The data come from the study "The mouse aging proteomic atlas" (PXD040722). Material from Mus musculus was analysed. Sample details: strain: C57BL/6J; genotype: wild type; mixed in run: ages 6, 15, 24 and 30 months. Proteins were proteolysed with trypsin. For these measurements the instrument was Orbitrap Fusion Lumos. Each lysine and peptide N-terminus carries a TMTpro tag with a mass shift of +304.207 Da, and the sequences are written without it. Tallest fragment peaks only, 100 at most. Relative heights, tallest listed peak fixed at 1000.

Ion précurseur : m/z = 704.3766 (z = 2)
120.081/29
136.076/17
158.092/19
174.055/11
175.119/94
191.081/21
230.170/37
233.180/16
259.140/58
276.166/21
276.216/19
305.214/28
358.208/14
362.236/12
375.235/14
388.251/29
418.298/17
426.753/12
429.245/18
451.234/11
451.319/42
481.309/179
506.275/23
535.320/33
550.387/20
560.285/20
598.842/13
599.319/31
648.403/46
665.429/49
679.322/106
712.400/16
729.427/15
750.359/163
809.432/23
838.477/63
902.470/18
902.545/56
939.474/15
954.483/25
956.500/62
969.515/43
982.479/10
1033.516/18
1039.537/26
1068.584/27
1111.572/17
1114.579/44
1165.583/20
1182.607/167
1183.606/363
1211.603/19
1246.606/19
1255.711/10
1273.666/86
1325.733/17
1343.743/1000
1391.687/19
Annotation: 175.119 = y1 | 276.166 = y2 | 375.235 = y3 | 506.275 = y4 | 809.432 = y6 | 956.500 = y7 | 599.319 = b2 | 712.400 = b3 | 902.470 = b4 | 1033.516 = b5 | 158.092 = y1-NH3 | 259.140 = y2-NH3 | 358.208 = y3-NH3 | 679.322 = y5-NH3 | 939.474 = y7-NH3 | 535.320 = b2-CH4SO | 648.403 = b3-CH4SO | 838.477 = b4-CH4SO | 969.515 = b5-CH4SO | 1068.584 = b6-CH4SO | 1114.579 = b6-H2O | 120.081 = imm. F | 305.214 = tag ion
Candidates:
1. M[+15.9949]FLW[+3.9949]MVTR (good)
Modified residues: oxidation on M1 and oxidation to kynurenine on W4
Chemical formula: C58[13C]7H103N13[15N]2O15S2
Monoisotopic mass: 1406.7375 Da
Precursor mass error: +0.8 ppm
Intensity explained: 25%
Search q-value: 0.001
Precursor neutral mass: 1406.739 Da
Order not shown by the fragments: none